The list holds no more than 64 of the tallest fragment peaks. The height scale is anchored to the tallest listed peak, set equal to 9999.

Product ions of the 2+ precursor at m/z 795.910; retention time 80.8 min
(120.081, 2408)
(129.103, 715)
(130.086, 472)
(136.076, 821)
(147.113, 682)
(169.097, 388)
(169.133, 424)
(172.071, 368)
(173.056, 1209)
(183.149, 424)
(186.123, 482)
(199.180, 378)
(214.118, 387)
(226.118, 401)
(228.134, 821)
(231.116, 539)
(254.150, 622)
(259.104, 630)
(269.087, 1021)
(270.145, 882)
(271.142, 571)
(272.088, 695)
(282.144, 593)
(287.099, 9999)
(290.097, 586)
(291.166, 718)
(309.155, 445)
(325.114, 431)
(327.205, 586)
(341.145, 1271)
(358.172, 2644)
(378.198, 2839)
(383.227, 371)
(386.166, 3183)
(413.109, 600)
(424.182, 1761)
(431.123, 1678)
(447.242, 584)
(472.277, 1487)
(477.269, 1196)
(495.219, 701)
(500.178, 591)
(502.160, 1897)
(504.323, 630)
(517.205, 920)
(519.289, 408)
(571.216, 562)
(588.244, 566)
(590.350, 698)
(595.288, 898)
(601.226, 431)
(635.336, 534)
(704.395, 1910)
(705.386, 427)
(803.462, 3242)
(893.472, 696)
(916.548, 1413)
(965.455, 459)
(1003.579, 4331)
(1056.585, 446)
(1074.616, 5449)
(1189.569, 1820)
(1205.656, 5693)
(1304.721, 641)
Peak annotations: 147.113: y1, 291.166: y3, 378.198: y4, 477.269: y5, 590.350: y6, 704.395: y7, 803.462: y8, 916.548: y9, 1003.579: y10, 1074.616: y11, 1205.656: y12, 1304.721: y13, 173.056: b2, 287.099: b3, 386.166: b4, 517.205: b5, 588.244: b6, 129.103: y1-H2O, 130.086: y1-NH3, 269.087: b3-H2O, 500.178: b5-NH3, 571.216: b6-NH3, 259.104: a3, 358.172: a4, 172.071: internal GN, 186.123: internal NV-CO, 214.118: internal NV, 228.134: internal NL, 231.116: internal VM, 271.142: internal GNV, 327.205: internal IVN
Rank 1: DGNVMASIVNLVSGSK
Est. probability: 99%
Other contenders: none
Formula: C66H115N19O24S
Calculated monoisotopic mass: 1589.8083 Da
Intensity explained: 67%
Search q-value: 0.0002
Protein match: Glucosidase II subunit alpha (PSYICH_LOCUS15423, A0A9P0GMK9)
Residues: 566-581
Organism: Psylliodes chrysocephalus

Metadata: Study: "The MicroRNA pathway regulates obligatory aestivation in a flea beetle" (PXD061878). Sample source (organism): Psylliodes chrysocephalus. Recorded for this sample: material: whole body, adult females (pool of 4). Digestion of the proteins employed trypsin. Fragmentation: HCD; instrument: Q Exactive.